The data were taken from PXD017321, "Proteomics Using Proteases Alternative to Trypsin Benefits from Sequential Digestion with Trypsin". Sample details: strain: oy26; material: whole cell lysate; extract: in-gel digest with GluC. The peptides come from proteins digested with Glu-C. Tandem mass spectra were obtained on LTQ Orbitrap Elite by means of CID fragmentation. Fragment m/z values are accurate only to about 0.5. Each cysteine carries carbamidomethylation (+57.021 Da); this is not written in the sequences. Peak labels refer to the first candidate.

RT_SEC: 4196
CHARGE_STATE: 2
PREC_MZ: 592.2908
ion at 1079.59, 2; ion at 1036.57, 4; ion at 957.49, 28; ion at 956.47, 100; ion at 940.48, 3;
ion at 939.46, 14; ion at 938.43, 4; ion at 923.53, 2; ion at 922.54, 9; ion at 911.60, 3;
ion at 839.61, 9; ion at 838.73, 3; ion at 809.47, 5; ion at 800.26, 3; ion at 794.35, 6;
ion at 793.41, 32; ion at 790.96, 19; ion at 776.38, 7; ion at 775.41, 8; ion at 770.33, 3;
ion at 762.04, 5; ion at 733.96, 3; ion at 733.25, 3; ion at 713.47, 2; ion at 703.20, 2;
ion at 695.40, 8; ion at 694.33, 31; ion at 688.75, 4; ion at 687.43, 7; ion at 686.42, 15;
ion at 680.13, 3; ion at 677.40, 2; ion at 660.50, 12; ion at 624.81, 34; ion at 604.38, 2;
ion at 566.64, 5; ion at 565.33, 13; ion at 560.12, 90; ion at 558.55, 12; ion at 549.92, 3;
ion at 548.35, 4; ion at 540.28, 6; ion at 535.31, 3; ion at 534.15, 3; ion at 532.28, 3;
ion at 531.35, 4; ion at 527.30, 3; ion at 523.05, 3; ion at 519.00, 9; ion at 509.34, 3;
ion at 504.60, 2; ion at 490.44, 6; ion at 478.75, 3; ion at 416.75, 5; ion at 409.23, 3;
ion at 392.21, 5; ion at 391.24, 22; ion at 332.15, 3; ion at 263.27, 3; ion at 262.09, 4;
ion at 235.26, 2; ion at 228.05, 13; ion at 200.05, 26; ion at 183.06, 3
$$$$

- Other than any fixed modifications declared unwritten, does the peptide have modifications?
  No modification to report.

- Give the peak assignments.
  262.09 [y2]; 409.23 [y3]; 565.33 [y4]; 694.33 [y5]; 793.41 [y6]; 956.47 [y7]; 478.75 [y7^2]; 535.31 [y8^2]; 228.05 [b2]; 391.24 [b3]; 490.44 [b4]; 922.54 [b7]; 1036.57 [b8]; 519.00 [b8^2]; 548.35 [y4-17]; 677.40 [y5-17]; 938.43 [y7-18]; 939.46 [y7-17]; 200.05 [a2]; 695.40 [y5+i]; 794.35 [y6+i]; 923.53 [b7+i]; 940.48 [y7-17+i]; 957.49 [y7+i]

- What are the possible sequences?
  NIYVERFNE
Confidence: 99%

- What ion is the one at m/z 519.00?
  The peak at m/z 519.00 is assigned to b8^2, which represents the first 8 residues (NIYVERFN), charge 2+.

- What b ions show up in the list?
  b2, b3, b4, b7 and b8.